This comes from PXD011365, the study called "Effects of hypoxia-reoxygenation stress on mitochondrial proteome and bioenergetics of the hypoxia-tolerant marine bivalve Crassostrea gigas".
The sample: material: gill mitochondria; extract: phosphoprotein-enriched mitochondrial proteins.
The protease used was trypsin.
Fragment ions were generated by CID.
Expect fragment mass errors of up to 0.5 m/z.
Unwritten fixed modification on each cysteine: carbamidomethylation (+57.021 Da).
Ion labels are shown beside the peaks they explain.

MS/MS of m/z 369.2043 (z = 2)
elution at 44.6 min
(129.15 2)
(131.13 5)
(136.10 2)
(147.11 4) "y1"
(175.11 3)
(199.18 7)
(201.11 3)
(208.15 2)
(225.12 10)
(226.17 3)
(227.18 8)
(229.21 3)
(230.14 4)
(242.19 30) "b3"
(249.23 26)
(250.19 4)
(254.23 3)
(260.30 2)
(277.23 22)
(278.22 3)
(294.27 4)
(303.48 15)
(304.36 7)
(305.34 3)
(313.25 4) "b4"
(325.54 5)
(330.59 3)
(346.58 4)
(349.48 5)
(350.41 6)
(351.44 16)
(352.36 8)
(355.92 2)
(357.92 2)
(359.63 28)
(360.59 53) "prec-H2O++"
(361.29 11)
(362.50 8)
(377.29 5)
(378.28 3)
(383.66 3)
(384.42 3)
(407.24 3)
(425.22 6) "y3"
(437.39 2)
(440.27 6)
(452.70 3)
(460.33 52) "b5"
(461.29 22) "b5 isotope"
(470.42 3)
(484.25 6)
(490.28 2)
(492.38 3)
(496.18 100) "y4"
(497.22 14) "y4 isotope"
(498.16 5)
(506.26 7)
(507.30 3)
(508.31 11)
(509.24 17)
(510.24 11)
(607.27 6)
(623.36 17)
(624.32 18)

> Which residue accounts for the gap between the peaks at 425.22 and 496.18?
The residue mass of alanine (A) is 71.04, which matches the gap of 70.96.

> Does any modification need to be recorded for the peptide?
No, none.

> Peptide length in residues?
It has 7 residues.

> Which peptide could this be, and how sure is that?
1. AGLAFMK	0.90

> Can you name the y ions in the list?
y1, y3 and y4.

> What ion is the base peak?
Ion: y4. m/z: 496.18. Corresponds to the last 4 residues (AFMK), charge 1+.